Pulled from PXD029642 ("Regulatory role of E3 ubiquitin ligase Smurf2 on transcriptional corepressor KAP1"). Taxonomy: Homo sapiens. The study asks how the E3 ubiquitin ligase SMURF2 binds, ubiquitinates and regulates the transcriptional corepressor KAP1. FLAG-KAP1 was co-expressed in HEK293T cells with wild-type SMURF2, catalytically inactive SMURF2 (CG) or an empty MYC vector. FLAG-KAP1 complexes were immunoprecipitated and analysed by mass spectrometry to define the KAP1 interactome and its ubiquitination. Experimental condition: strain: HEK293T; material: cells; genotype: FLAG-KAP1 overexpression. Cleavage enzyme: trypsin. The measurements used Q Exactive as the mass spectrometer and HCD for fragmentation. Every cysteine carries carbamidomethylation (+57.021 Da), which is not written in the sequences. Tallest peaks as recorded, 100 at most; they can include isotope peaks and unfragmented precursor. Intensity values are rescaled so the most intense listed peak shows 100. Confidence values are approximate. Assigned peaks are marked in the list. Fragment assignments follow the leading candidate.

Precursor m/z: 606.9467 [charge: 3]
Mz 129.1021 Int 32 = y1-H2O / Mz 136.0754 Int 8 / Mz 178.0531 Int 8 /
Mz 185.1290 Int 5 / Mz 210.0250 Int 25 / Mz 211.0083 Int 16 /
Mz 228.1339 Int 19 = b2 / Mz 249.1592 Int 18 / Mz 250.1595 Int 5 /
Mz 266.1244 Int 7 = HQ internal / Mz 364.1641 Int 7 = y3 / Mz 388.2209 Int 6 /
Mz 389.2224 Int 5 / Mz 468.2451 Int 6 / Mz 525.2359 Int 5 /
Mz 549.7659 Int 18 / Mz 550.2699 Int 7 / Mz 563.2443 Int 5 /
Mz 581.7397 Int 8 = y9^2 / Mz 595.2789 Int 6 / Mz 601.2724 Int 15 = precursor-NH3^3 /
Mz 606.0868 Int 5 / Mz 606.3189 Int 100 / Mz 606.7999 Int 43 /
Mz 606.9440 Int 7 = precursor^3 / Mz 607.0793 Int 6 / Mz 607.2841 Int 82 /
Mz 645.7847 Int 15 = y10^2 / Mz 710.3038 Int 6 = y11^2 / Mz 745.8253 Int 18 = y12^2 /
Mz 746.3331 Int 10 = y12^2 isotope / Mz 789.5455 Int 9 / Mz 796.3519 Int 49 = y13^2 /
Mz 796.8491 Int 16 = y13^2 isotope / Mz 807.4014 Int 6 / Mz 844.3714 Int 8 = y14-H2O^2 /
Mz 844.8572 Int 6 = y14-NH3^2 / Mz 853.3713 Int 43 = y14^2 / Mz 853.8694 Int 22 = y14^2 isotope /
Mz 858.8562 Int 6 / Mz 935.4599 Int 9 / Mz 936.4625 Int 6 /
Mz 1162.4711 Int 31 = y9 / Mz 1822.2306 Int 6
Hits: {"INTAEKPFECHQCGK": "confident, 99%"}
Modifications: only the fixed ones
Intensity explained: 43%
From protein: Zinc finger protein 554 (ZNF554, Q86TJ5)
Protein positions: 317-331
Species: Homo sapiens
Precursor neutral mass: 1817.818 Da